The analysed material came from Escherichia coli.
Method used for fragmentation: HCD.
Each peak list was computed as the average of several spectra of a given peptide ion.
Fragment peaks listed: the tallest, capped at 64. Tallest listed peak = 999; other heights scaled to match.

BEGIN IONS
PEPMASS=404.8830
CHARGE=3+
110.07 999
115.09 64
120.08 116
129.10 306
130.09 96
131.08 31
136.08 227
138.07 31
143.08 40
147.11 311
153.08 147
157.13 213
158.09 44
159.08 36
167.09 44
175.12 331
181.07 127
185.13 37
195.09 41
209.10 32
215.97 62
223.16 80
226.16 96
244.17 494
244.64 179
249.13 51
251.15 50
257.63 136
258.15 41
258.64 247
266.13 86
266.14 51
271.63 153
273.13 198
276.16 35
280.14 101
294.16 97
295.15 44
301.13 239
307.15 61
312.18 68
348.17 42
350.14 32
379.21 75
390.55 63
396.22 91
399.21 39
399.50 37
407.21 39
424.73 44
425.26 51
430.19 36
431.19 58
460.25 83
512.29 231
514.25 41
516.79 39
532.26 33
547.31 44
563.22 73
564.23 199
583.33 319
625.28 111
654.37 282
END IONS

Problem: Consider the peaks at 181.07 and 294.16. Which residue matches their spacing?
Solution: A difference of 113.09 is observed; it matches leucine or isoleucine (L/I), residue mass 113.08.

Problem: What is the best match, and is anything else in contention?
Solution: [Carbamyl]-HIAGHAASLHR
Assignment confidence: high

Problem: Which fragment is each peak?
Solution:
175.12 y1
312.18 y2
425.26 y3
512.29 y4
583.33 y5
654.37 y6
396.22 y7(2+)
424.73 y8(2+)
460.25 y9(2+)
516.79 y10(2+)
181.07 b1
294.16 b2
280.14 b5(2+)
158.09 y1-17
295.15 y2-17
153.08 a1
399.21 prec-17(3+)
115.09 internal AA-28
131.08 internal AS-28
143.08 internal AA
157.13 internal IA-28
159.08 internal AS
167.09 internal GH-28
185.13 internal IA
195.09 internal GH
209.10 internal HA
223.16 internal LH-28
251.15 internal LH
266.13 internal AGH
379.21 internal IAGH
110.07 imm. H